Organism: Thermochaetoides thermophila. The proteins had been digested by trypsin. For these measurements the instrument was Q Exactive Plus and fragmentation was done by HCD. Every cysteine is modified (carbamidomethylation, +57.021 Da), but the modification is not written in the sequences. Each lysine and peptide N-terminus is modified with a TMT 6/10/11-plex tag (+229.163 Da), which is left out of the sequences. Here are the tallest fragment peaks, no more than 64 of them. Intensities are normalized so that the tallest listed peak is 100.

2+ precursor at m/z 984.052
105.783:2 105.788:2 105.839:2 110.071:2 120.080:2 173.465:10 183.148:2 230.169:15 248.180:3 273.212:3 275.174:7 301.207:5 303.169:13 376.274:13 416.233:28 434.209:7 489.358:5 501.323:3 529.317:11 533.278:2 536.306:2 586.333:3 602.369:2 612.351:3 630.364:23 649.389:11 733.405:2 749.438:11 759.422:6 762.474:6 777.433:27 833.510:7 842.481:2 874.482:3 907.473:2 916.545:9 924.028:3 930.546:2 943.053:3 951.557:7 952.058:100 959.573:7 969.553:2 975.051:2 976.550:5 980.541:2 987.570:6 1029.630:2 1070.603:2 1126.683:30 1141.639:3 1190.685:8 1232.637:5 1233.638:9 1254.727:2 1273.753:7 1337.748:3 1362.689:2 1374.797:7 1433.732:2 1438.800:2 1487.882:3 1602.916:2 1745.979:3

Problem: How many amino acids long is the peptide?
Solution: The peptide is 13 residues long.

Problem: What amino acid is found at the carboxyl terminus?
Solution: Lysine, i.e. K.

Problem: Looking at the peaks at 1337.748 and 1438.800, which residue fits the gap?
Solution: Observed 101.052, residue mass 101.048, matched to threonine (T).

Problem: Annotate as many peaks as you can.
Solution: 376.27 y1 +K; 489.36 y2 +L; 649.39 y3 +C; 762.47 y4 +L; 833.51 y5 +A; 980.54 y6 +M[Oxidation]; 1190.69 y8 +PI; 1337.75 y9 +F; 1438.80 y10 +T; 301.21 b1 +A; 416.23 b2 +D; 529.32 b3 +I; 630.36 b4 +T; 777.43 b5 +F; 874.48 b6 +P; 987.57 b7 +I; 916.55 y6-64; 1029.63 y7-64; 1126.68 y8-64; 1273.75 y9-64; 1374.80 y10-64; 1487.88 y11-64; 1602.92 y12-64; 612.35 b4-18; 759.42 b5-18; 969.55 b7-18; 1070.60 b8-64; 1141.64 b9-64; 1254.73 b10-64; 273.21 a1; 501.32 a3; 602.37 a4; 749.44 a5; 959.57 a7; 952.06 precursor-64^2; 975.05 precursor-18^2; 120.08 F immonium; 230.17 tag ion

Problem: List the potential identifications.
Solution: ADITFPIM[Oxidation]ALCLK (fairly confident)

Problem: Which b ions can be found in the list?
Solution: b1, b2, b3, b4, b5, b6 and b7.

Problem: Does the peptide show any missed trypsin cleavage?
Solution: Count: 0.

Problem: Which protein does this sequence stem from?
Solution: L-arabinitol 4-dehydrogenase (CTHT_0073860, G0SHY8, Chaetomium thermophilum), residues 279 to 291.

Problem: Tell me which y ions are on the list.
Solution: y1, y2, y3, y4, y5, y6, y8, y9 and y10.